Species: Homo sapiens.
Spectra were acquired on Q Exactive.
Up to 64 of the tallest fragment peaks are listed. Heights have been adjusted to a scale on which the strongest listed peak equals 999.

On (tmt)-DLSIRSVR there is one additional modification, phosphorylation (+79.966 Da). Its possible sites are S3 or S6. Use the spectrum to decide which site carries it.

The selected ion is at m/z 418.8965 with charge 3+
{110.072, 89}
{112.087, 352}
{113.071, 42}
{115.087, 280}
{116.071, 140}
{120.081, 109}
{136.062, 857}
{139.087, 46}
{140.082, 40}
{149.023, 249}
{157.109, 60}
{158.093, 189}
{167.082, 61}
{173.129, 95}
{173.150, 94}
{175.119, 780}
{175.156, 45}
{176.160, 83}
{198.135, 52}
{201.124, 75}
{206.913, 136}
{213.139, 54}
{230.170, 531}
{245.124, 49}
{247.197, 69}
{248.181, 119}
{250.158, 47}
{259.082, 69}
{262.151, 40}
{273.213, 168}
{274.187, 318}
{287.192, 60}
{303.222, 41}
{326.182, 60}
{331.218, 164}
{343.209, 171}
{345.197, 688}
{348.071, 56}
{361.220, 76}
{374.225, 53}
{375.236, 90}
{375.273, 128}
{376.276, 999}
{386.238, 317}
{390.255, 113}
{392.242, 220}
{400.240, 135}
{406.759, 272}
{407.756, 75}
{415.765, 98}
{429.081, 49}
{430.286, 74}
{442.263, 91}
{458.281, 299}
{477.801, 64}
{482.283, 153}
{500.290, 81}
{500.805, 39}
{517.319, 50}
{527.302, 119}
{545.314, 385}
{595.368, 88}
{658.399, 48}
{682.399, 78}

The modification resides on S6; written in full, (tmt)-DLSIRS(ph)VR. Modification at S6 explains b5 2+ at 407.756, b3 at 545.314 and b4 at 658.399; modification at S3 does not.

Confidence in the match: 95%
Peak labels: {"175.119": "y1", "345.197": "b1", "230.170": "cleaved tag", "545.314": "b3", "112.087": "imm R-NH3", "274.187": "y2", "386.238": "parent-H3PO4 3+", "458.281": "b2", "406.759": "y7-H3PO4 2+", "158.093": "y1-NH3", "343.209": "y3-H3PO4", "527.302": "b3-H2O", "442.263": "b6-H3PO4 2+", "407.756": "b5 2+", "430.286": "a2", "157.109": "y1-H2O", "517.319": "a3", "658.399": "b4", "250.158": "y4-H3PO4 2+"}